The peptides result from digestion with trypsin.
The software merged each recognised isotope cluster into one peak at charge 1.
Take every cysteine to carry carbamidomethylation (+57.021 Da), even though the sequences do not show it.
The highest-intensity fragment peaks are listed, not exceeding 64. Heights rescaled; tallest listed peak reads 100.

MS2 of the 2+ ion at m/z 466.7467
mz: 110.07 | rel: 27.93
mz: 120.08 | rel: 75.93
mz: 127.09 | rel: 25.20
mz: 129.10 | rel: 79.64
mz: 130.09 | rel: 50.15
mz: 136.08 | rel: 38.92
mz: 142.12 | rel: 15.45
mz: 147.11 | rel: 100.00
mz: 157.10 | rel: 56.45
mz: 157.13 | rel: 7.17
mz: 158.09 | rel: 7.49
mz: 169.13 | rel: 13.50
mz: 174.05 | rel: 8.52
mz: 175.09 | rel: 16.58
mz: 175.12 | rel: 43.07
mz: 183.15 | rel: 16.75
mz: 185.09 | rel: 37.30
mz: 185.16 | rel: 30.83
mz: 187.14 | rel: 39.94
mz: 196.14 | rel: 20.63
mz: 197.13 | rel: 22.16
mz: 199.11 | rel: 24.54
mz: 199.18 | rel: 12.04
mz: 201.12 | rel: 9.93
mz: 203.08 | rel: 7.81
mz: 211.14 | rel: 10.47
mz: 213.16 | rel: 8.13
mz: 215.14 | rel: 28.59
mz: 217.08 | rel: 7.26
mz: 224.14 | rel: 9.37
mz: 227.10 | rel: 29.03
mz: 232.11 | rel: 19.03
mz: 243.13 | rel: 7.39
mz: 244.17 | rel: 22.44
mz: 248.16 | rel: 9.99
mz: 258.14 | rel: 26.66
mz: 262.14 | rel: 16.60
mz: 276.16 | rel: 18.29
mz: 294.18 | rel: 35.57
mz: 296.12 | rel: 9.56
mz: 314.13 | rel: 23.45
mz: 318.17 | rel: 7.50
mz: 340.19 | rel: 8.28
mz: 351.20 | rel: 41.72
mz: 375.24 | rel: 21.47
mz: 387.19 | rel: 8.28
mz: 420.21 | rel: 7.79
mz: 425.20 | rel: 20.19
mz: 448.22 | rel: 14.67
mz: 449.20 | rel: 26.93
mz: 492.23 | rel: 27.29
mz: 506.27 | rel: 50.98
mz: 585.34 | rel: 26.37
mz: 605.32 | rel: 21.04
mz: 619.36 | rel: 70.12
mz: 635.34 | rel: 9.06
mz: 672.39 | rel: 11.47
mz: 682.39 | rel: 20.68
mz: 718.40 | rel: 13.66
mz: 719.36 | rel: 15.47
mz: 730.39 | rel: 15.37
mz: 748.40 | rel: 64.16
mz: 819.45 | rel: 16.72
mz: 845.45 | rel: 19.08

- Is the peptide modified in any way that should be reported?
  None to report.

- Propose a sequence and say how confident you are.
  SPELMVTR
Estimated confidence: firm

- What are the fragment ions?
  a2+ 157.10 | y1-NH3+ 158.09 | y1+ 175.12 | b2+ 185.09 | b3-H2O+ 296.12 | b3+ 314.13 | internal PEL 340.19 | y3+ 375.24 | y4+ 506.27 | y5+ 619.36 | y6-H2O+ 730.39 | y6+ 748.40 | y7+ 845.45

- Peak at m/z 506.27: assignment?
  m/z 506.27 is assigned as y4+, that is, the last 4 residues (MVTR), charge 1+.

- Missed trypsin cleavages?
  It has none.

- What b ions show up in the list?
  b2 and b3.

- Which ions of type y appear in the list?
  y1, y3, y4, y5, y6 and y7.